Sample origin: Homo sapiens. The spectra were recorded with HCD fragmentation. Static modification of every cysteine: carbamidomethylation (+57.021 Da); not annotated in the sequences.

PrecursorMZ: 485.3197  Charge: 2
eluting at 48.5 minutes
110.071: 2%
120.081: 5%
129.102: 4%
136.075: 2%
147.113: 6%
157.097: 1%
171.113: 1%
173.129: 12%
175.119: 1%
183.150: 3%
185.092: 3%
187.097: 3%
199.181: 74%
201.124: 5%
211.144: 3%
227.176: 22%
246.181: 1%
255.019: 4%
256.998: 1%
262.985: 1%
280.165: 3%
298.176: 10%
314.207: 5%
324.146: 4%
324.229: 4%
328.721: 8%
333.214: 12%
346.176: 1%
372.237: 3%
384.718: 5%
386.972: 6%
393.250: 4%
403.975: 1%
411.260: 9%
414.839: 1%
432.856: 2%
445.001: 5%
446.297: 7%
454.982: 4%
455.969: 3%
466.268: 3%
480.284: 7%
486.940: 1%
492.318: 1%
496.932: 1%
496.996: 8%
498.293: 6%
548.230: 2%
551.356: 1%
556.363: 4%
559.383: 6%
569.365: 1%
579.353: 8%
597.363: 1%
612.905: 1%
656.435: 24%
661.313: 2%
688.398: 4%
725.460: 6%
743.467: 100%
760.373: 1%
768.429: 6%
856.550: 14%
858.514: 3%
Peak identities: 147.113 = y1 +K, 246.181 = y2 +V, 333.214 = y3 +S, 446.297 = y4 +L, 559.383 = y5 +L, 656.435 = y6 +P, 328.721 = y6++, 743.467 = y7 +S, 372.237 = y7++, 856.550 = y8 +I, 227.176 = b2 +II, 314.207 = b3 +S, 411.260 = b4 +P, 129.102 = y1-H2O, 725.460 = y7-H2O, 393.250 = b4-H2O, 199.181 = a2, 157.097 = int. SP-CO, 173.129 = int. IS-CO, 183.150 = int. PL-CO, 185.092 = int. SP, 201.124 = int. IS, 211.144 = int. PL, 280.165 = int. ISP-H2O, 298.176 = int. ISP, 324.229 = int. PLL
Putative peptide: IISPLLSVK 99%
Modifications: none
Formula: C46H84N10O12
Precursor error: -2.2 ppm
Share of listed intensity explained: 75%
Bond coverage: 8 of 8
Protein's organism: Homo sapiens
Neutral mass: 968.625 Da